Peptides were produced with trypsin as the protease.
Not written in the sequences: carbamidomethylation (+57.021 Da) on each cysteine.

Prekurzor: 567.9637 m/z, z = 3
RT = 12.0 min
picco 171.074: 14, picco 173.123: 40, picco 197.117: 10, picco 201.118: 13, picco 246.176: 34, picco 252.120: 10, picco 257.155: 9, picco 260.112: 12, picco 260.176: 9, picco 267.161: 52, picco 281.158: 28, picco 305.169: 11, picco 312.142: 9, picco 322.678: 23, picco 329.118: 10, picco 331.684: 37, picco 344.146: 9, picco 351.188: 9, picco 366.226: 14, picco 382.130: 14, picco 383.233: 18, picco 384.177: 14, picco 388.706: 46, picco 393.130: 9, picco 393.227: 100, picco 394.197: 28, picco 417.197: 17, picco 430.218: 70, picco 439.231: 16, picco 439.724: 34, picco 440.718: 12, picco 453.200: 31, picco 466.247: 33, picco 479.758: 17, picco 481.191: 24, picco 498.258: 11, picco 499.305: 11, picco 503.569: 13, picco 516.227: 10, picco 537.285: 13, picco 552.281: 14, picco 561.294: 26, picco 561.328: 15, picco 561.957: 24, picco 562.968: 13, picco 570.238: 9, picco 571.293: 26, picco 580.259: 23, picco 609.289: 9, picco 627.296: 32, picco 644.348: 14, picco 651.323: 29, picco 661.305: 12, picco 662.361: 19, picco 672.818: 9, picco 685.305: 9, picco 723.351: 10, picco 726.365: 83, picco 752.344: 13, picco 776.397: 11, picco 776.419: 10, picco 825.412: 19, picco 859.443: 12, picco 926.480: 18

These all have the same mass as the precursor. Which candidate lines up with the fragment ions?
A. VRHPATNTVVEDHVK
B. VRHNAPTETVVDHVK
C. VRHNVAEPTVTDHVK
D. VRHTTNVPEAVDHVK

A, that is, VRHPATNTVVEDHVK. b and y ions that find a matching peak: 16 for A, 8 for B, 6 for C and 5 for D.

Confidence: confident
Peak identities:
ion	m/z
int. TV-CO	173.123
b3++	197.117
int. TV	201.118
y2	246.176
b5++	281.158
b6-H2O++	322.678
b6++	331.684
int. EDH	382.130
y3	383.233
int. PATN	384.177
b7++	388.706
b3	393.227
b8-H2O++	430.218
b8++	439.231
b9-H2O++	479.758
int. VEDH	481.191
y4	498.258
b5	561.328
prec-H2O+++	561.957
y10++	571.293
y5-H2O	609.289
y5	627.296
b6-H2O	644.348
b12-H2O++	651.323
b6	662.361
y6	726.365
b7	776.419
y7	825.412
b8-H2O	859.443
y8	926.480